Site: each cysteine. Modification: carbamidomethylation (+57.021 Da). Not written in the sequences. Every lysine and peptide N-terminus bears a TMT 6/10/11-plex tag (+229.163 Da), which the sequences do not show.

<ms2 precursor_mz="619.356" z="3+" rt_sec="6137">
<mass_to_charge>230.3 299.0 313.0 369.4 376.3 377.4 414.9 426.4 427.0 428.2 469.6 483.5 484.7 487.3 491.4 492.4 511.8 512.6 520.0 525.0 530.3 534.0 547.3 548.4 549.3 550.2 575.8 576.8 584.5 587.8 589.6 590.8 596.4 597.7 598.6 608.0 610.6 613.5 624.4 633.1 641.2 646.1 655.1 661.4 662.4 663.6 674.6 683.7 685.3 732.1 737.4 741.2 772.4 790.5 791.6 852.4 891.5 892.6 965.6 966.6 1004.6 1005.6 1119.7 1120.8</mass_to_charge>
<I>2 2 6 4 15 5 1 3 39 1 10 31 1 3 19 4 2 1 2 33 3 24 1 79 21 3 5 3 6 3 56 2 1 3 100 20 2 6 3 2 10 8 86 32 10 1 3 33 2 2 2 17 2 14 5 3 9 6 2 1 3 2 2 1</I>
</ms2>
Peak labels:
ion	m/z
y1 +K	376.3
y2 +D	491.4
y3 +G	548.4
y4 +L	661.4
y5 +E	790.5
y6 +T	891.5
y7 +L	1004.6
y8 +D	1119.7
b3 +GIS	487.3
b4 +H	624.4
b4^2	313.0
b5 +L	737.4
b5^2	369.4
b6 +D	852.4
b6^2	427.0
b7 +L	965.6
b7^2	483.5
b8^2 +T	534.0
b9^2 +E	598.6
b10^2 +L	655.1
b11^2 +G	683.7
b12^2 +D	741.2
y3-H2O	530.3
y5-H2O	772.4
y9-H2O^2	608.0
b8-H2O^2	525.0
b9-H2O^2	589.6
b10-H2O^2	646.1
y1 iso1	377.4
y2 iso1	492.4
y3 iso1	549.3
y4 iso1	662.4
y5 iso1	791.6
y6 iso1	892.6
y7 iso1	1005.6
y8 iso1	1120.8
Ranked matches:
1) GISHLDLTELGDK	99%
Mods: only the fixed ones; Elemental formula: C76[13C]8H140N18[15N]2O26; Matched intensity: 90%; Protein match: deoxyribose-phosphate aldolase (PAPYR_5681, A0ABQ8ULX1); Position in protein: 237-249; Measured neutral mass: 1855.046 Da; Order not fixed by the main ion series: G1-S3

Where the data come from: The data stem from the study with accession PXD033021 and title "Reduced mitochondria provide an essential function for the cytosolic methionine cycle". Organism of origin: Paratrimastix pyriformis. Recorded for this sample: material: cells; tmt channels: differential centrifugation subcellular fractions (LOPIT). Enzymatic digestion was performed using trypsin. Data were collected with CID fragmentation on Orbitrap Fusion. Fragments were measured at unit resolution, so match them within 0.5 m/z.